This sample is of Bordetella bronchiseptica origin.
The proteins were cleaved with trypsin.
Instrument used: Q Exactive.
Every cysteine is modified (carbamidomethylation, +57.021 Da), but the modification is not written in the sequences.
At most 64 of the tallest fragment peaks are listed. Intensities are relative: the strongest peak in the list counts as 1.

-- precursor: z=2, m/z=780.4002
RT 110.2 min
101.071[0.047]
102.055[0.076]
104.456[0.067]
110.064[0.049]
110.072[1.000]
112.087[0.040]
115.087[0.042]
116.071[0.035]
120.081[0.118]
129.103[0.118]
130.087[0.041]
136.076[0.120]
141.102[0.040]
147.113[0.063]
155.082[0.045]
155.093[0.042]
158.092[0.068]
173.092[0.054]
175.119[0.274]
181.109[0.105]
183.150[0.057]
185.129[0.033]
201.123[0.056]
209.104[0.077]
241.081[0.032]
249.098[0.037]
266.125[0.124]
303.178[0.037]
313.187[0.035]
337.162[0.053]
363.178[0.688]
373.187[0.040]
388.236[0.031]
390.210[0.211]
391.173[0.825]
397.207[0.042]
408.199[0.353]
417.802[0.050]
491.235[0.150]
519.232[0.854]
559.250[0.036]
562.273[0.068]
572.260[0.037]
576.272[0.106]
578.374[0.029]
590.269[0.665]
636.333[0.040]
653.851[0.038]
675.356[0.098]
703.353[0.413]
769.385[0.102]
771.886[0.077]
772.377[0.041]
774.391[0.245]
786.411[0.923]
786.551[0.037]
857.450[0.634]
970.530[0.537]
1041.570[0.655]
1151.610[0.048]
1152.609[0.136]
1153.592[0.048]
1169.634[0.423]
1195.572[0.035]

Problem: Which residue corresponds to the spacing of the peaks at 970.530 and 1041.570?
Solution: The interval measures 71.040 and matches alanine (A), residue mass 71.037.

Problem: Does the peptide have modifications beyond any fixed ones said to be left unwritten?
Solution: Yep: cyclisation to pyroglutamate on the N-terminus.

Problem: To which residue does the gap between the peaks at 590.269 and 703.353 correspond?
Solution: Measured gap 113.084 versus residue mass 113.084: a match to leucine or isoleucine (L/I).

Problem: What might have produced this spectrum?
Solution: (pyro)-QAAHQALAPLGESGAR (0.99)

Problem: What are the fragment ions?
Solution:
101.071  imm(Q)
102.055  imm(E)
110.072  imm(H)
112.087  imm(R-NH3)
155.082  a2
158.092  y1-NH3
175.119  y1
181.109  AH-CO internal
185.129  AL internal
209.104  AH internal
266.125  HQ internal
303.178  y3
313.187  QAL internal
337.162  AHQ internal
363.178  a4
373.187  y4-NH3
390.210  y4
391.173  b4
397.207  PLGE internal
408.199  AAHQ internal
491.235  a5
519.232  b5
559.250  y6-NH3
562.273  a6
572.260  b6-H2O
576.272  y6
590.269  b6
653.851  y13 2+
675.356  a7
703.353  b7
769.385  y8-NH3
771.886  precursor-NH3 2+
774.391  b8
786.411  y8
857.450  y9
970.530  y10
1041.570  y11
1151.610  y12-H2O
1152.609  y12-NH3
1169.634  y12

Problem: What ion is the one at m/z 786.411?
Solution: The ion observed at m/z 786.411 is y8. It represents the last 8 residues (PLGESGAR), charge 1+.